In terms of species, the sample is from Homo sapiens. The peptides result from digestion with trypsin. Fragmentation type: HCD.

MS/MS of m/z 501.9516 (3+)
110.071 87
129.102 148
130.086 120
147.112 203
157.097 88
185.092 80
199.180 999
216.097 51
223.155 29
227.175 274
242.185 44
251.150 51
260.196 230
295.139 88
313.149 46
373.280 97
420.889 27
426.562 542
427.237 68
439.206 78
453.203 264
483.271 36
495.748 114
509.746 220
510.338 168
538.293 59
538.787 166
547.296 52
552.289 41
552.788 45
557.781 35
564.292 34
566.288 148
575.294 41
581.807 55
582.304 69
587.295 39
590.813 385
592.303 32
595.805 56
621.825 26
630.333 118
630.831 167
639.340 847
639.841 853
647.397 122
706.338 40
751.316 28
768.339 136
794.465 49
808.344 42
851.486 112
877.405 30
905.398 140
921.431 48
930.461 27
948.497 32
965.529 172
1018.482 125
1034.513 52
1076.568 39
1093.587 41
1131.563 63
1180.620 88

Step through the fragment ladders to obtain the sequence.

The uncharged mass of the precursor at m/z 501.9516 (3+) is 1502.833 Da.

The y-ion series, read from the C-terminus, with a start of 19.018 (water plus a proton):
y1 147.112: +128.094 = K
y2 260.196: +113.084 = L/I
y3 373.280: +113.084 = L/I
y4 510.338: +137.058 = H
y5 647.397: +137.059 = H
y6 794.465: +147.068 = F
y7 851.486: +57.021 = G
y8 965.529: +114.043 = N
y9 1093.587: +128.058 = Q
y10 1180.620: +87.033 = S
From: last y ion; to: whole peptide (MH+); difference: 323.22 = residues left unassigned

Reading the b ions from the N-terminus, with a proton (1.007) as the start:
b2 227.175: +226.168 = tentatively L/I + L/I
b ion 1131.563: +904.388 = residues left unassigned
(MH+ - H2O) less the final b ion: 354.27 = residues left unassigned

b 227.175 plus y 1180.620 differs from the neutral mass plus two protons by 97.05 = P

Sequence with mass gaps: [226.168 Da]PSQNGFHHLLK. Read L as L or I.

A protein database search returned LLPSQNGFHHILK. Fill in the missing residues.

- LL: calculated 226.168, observed 226.168
Whole peptide: calculated 1502.836 Da, measured 1502.833.

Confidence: 0.99
Labelled peaks: 110.071 [imm(H)] | 129.102 [y1-H2O] | 130.086 [y1-NH3] | 147.112 [y1] | 157.097 [int. PS-CO] | 185.092 [int. PS] | 199.180 [a2] | 216.097 [int. SQ] | 223.155 [int. HI-CO] | 227.175 [b2] | 242.185 [y2-H2O] | 251.150 [int. HI] | 260.196 [y2] | 295.139 [int. PSQ-H2O] | 313.149 [int. PSQ] | 373.280 [y3] | 426.562 [y11+++] | 483.271 [y8++] | 510.338 [y4] | 538.787 [y9-NH3++] | 547.296 [y9++] | 566.288 [b10++] | 581.807 [y10-H2O++] | 582.304 [y10-NH3++] | 590.813 [y10++] | 630.333 [y11-H2O++] | 630.831 [y11-NH3++] | 639.340 [y11++] | 639.841 [y11++ M+1] | 647.397 [y5] | 794.465 [y6] | 851.486 [y7] | 948.497 [y8-NH3] | 965.529 [y8] | 1076.568 [y9-NH3] | 1093.587 [y9] | 1131.563 [b10] | 1180.620 [y10]